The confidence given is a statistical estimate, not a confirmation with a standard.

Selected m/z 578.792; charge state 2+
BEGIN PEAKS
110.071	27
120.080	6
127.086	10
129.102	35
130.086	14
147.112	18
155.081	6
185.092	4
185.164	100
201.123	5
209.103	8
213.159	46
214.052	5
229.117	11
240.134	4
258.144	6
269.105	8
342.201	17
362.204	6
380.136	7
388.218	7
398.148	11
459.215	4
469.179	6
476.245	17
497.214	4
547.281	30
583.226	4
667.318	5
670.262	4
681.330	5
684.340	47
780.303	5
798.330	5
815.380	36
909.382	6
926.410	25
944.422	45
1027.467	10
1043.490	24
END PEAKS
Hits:
1. IVEMHANSQK: 99%
Modifications: none
Formula: C48H81N15O16S
Calculated mass: 1155.5706 Da
Share of listed intensity explained: 87%
Bonds covered: 8 of 9
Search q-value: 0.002
Measured neutral mass: 1155.569 Da
Fragment ions: 185.16 (a2), 684.34 (y6), 213.16 (b2), 944.42 (y8), 815.38 (y7), 129.10 (y1-H2O), 547.28 (y5), 110.07 (immonium H), 926.41 (y8-H2O), 1043.49 (y9), 147.11 (y1), 476.25 (y4), 342.20 (b3), 130.09 (y1-NH3), 398.15 (int EMH), 229.12 (int VE), 209.10 (int HA), 269.11 (int MH), 380.14 (int EMH-H2O), 362.20 (y3), 258.14 (y2-NH3), 667.32 (y6-NH3), 681.33 (b6), 201.12 (int VE-CO), 459.22 (y4-NH3), 497.21 (int VEMH)

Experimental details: Enzymatic digestion was performed using trypsin. The experiment used Q Exactive as its mass spectrometer. Multiply charged fragments may be listed at their singly charged m/z, since the data were charge-deconvoluted.